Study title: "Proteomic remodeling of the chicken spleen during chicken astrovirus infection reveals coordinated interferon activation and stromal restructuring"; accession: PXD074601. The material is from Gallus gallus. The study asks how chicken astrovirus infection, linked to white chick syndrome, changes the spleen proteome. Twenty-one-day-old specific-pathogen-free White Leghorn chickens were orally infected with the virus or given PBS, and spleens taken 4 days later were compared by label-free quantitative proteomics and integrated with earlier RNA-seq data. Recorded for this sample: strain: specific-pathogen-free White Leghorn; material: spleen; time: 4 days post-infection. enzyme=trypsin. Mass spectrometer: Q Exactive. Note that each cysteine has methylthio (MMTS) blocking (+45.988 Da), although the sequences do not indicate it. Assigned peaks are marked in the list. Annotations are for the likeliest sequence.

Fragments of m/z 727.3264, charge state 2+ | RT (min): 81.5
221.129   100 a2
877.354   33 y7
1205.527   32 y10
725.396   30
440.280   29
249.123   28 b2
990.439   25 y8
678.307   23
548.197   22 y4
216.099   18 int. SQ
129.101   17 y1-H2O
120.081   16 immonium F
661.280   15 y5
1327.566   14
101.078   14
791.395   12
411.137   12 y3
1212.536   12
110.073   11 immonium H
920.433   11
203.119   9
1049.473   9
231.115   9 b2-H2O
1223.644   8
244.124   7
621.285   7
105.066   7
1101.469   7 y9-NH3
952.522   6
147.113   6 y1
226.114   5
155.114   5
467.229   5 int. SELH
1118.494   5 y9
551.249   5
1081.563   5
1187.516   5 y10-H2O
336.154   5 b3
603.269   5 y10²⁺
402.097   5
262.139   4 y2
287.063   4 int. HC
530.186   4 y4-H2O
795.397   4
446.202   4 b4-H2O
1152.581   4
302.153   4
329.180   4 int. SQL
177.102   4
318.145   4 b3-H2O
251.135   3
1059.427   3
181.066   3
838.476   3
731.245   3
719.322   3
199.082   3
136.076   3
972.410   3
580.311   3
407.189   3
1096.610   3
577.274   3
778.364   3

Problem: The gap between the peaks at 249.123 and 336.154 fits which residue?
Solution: The spacing comes out at 87.031. That corresponds to serine (S), residue mass 87.032.

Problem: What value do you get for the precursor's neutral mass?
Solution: (m/z − 1.00728) × 2 = 1452.638 Da.

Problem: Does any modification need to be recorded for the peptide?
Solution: No modifications to list.

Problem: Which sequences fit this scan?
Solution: TFSQLSELHCDK
Reliability: 99%
Lower-ranked matches: none

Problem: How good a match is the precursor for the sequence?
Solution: Computed m/z 727.3261, giving +0.4 ppm error.

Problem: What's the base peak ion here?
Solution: For m/z 221.129, the assignment is a2: the first 2 residues (TF), charge 1+, minus CO.

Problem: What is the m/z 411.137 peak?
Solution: The ion at m/z 411.137 is y3, corresponding to the last 3 residues (CDK), charge 1+.